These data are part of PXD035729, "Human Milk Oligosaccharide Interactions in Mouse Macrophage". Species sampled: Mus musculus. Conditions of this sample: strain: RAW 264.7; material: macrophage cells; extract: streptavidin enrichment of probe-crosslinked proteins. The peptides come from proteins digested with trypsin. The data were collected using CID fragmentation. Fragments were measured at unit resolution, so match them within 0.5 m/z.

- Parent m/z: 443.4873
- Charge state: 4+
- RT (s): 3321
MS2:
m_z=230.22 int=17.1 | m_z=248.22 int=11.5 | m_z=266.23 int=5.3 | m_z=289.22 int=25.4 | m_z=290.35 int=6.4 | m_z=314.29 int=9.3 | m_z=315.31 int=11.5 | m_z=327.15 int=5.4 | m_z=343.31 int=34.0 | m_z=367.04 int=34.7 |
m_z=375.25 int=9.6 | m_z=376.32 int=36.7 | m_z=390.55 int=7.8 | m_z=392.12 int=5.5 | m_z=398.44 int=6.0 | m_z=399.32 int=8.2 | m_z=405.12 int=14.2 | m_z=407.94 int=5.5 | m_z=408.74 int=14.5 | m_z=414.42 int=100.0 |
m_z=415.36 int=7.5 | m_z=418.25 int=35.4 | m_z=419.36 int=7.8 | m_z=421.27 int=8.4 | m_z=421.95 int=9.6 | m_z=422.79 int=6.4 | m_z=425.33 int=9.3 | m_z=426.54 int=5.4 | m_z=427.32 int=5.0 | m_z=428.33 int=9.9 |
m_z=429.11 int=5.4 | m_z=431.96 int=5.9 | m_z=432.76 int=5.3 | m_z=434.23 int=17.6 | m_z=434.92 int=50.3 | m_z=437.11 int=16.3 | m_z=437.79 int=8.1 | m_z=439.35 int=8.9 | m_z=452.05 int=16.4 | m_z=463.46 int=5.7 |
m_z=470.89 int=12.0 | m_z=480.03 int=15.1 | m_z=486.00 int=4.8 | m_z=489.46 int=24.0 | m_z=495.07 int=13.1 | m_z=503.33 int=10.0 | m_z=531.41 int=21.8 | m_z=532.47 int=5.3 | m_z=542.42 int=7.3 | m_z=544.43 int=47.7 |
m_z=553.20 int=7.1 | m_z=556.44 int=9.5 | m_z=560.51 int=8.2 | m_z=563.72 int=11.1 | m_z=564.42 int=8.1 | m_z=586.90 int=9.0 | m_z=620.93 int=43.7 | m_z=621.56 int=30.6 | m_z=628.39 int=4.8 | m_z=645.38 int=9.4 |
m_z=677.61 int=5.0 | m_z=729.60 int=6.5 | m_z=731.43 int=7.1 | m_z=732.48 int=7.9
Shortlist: none found